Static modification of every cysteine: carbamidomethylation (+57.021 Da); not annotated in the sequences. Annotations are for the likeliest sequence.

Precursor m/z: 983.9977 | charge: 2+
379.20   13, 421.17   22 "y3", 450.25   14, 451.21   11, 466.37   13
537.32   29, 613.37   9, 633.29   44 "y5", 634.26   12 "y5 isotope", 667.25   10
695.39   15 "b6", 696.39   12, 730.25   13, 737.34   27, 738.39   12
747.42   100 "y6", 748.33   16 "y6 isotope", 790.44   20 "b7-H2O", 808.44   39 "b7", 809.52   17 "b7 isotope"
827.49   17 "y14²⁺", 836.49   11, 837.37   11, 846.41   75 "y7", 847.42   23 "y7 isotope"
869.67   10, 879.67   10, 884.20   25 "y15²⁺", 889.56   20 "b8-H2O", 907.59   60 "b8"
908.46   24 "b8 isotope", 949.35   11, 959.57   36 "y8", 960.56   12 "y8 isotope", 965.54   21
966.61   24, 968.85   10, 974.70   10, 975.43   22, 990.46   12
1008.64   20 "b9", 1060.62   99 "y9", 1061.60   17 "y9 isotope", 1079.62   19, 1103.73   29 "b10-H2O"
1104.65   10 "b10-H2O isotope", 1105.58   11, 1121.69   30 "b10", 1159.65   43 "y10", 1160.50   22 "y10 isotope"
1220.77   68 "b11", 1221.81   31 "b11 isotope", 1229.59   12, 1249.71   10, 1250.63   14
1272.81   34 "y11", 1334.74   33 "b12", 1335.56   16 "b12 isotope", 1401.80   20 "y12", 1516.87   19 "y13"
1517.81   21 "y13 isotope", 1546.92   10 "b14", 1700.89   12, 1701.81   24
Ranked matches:
1. TVLHDELVTLVNPDMDR (confidence 99%)
PTMs: none
Elemental formula: C84H139N23O29S
Calculated monoisotopic mass: 1965.9830 Da
Error: -1.1 ppm
Backbone bonds with an ion: 12 of 16
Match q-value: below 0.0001
Source protein: Signal recognition particle receptor FtsY (ftsY, U1GES4)
Measured neutral mass: 1965.981 Da
Order not shown by the fragments: T1-V2, P13-D14, M15-R17

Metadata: Species: Cutibacterium granulosum DSM 20700. For digestion, trypsin was used. Instrument used: Orbitrap Fusion Lumos. Fragmentation used: CID. The fragment scans are low resolution (about ±0.5 m/z).